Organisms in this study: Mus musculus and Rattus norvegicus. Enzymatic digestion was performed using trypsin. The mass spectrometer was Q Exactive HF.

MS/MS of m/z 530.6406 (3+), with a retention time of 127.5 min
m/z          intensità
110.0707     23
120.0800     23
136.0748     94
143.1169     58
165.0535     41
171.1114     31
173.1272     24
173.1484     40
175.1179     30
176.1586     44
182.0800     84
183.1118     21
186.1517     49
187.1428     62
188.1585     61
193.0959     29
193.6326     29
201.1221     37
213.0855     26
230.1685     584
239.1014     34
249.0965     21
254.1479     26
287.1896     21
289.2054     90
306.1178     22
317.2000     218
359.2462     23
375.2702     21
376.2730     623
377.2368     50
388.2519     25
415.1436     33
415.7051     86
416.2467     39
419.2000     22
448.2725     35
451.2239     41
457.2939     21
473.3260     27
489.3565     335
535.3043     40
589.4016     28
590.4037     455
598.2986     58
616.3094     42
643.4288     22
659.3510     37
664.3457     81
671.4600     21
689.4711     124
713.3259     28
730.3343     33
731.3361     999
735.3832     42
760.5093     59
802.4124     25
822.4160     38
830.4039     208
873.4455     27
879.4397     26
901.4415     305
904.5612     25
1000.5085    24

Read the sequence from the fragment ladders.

Precursor at m/z 530.6406 and 3+, hence neutral mass 1588.900 Da.

Starting from water plus a proton (19.018), the y series reads from the C-terminus:
y1 376.2730: +357.2552 = K(+229.16)
y2 489.3565: +113.0835 = L/I
y3 590.4037: +101.0472 = T
y4 689.4711: +99.0674 = V
y5 760.5093: +71.0382 = A
Last y ion to MH+: 829.40 = a gap, left open

b ladder from the N-terminus, baseline proton = 1.007:
b1 317.2000: +316.1927 = S with the terminal +229.16
b 616.3094: +299.1094 = a gap, left open
b 731.3361: +115.0267 = D
b 830.4039: +99.0678 = V
b 901.4415: +71.0376 = A
b 1000.5085: +99.0670 = V
Last b -> MH+ - H2O (whole peptide): 571.39 = a gap, left open

What the steps support is [TMT6plex]-S{299.1094}DVAVTLK[TMT6plex]; they leave the rest open. L is written for L/I.

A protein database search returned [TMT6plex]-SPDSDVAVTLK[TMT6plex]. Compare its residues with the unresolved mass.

- PDS: calculated 299.112, observed 299.1094
The peptide's calculated mass is 1588.908 Da.

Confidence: 0.99
Fragment assignments: [(143.12, "int. VA-CO"), (171.11, "int. VA"), (173.13, "int. VT-CO"), (183.11, "int. VT-H2O"), (201.12, "int. VT"), (213.09, "int. PD"), (230.17, "cleaved tag"), (287.19, "y3-NH3++"), (289.21, "a1+"), (317.20, "b1+"), (359.25, "y1-NH3+"), (376.27, "y1+"), (415.14, "int. PDSD"), (489.36, "y2+"), (590.40, "y3+"), (598.30, "b4-H2O+"), (616.31, "b4+"), (671.46, "y4-H2O+"), (689.47, "y4+"), (713.33, "b5-H2O+"), (731.34, "b5+"), (760.51, "y5+"), (802.41, "a6+"), (830.40, "b6+"), (873.45, "a7+"), (901.44, "b7+"), (1000.51, "b8+")]